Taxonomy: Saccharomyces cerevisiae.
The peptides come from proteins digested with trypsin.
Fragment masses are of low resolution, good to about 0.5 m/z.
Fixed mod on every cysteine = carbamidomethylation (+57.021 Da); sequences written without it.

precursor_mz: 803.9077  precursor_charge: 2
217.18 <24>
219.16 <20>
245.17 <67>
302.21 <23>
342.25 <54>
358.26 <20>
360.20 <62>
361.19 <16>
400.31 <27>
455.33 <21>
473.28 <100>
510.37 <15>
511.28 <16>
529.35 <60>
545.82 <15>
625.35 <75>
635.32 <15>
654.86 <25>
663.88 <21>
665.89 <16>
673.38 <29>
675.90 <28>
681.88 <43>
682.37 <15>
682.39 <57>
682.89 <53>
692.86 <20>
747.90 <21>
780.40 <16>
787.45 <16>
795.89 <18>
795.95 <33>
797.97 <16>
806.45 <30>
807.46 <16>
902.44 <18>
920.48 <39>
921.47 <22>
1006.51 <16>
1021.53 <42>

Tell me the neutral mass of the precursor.
Result 1605.801 Da; calc: (m/z − 1.00728) × 2.

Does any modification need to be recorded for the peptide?
None.

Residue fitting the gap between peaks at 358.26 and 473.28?
The gap amounts to 115.02; the matching residue is aspartate (D) at residue mass 115.03.

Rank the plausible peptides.
IMIDLTDFEERPK (confidence 99%)

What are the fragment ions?
400.31 -> y3 | 529.35 -> y4 | 920.48 -> y7 | 1021.53 -> y8 | 625.35 -> y10^2 | 681.88 -> y11^2 | 245.17 -> b2 | 358.26 -> b3 | 473.28 -> b4 | 787.45 -> y6-H2O | 902.44 -> y7-H2O | 455.33 -> b4-H2O | 217.18 -> a2 | 511.28 -> y4-H2O or y8^2 | 921.47 -> y7 isotope

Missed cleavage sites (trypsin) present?
Zero missed sites.

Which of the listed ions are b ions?
b2, b3 and b4.